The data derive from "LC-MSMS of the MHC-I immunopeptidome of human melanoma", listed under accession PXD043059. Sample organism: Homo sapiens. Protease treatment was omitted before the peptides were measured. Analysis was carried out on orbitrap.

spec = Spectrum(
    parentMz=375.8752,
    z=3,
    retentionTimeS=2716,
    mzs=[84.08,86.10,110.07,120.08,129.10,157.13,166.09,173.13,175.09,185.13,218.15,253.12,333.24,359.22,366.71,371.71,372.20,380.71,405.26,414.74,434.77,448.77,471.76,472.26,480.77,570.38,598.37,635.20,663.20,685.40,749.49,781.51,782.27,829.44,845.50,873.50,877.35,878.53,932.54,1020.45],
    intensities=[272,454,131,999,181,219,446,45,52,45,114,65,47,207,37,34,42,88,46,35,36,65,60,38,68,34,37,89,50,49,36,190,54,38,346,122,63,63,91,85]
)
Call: KM[+15.9949]LQRSISF
Conf.: 0.90
Chemical formula: C49H84N14O14S; Precursor error: +2.3 ppm; Intensity explained: 59%; Bonds covered: 3 of 8; Measured neutral mass: 1124.604 Da; Residues the ladder does not order: K1-S6
Marked peaks: 84.08 imm(K-NH3) | 86.10 imm(L/I) | 120.08 imm(F) | 166.09 y1 | 253.12 y2 | 371.71 b6-H2O++ | 372.20 b3-NH3 | 380.71 b6++ | 471.76 b8-H2O++ | 472.26 b8-NH3++ | 480.77 b8++ | 845.50 a7 | 873.50 b7